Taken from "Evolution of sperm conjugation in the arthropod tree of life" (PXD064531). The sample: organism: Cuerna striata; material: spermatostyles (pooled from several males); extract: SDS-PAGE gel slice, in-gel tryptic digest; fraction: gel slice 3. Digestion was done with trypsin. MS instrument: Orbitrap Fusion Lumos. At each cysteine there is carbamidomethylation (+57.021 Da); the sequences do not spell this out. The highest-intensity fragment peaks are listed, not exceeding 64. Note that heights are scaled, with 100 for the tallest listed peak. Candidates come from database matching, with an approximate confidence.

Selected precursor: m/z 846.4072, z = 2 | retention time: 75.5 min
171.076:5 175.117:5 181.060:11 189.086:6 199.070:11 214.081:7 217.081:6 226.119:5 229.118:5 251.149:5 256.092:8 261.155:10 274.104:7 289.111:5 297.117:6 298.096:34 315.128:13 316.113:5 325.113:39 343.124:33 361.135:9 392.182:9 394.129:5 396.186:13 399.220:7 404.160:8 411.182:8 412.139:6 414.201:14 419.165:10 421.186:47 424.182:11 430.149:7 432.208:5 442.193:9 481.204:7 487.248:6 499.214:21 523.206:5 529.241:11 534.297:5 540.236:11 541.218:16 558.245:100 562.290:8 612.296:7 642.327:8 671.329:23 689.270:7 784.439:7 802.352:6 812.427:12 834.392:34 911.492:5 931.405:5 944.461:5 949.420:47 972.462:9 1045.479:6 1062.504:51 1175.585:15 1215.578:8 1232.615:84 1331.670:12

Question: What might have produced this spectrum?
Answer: ESGSVGLLDYIHCNK, very strong, 99%

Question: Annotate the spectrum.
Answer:
- 261.155: y2 +NK
- 421.186: y3 +C
- 558.245: y4 +H
- 671.329: y5 +I
- 834.392: y6 +Y
- 949.420: y7 +D
- 1062.504: y8 +L
- 1175.585: y9 +L
- 1232.615: y10 +G
- 1331.670: y11 +V
- 217.081: b2 +ES
- 274.104: b3 +G
- 361.135: b4 +S
- 404.160: y3-NH3
- 540.236: y4-H2O
- 541.218: y4-NH3
- 931.405: y7-H2O
- 1045.479: y8-NH3
- 1215.578: y10-NH3
- 199.070: b2-H2O
- 256.092: b3-H2O
- 343.124: b4-H2O
- 442.193: b5-H2O
- 499.214: b6-H2O
- 612.296: b7-H2O
- 189.086: a2
- 229.118: int LD
- 251.149: int IH
- 298.096: int HC
- 392.182: int LDY
- 399.220: int GLLD
- 411.182: int IHC
- 412.139: int HCN
- 529.241: int DYIH

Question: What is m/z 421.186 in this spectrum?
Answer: m/z 421.186 corresponds to y3, i.e. the last 3 residues (CNK), charge 1+.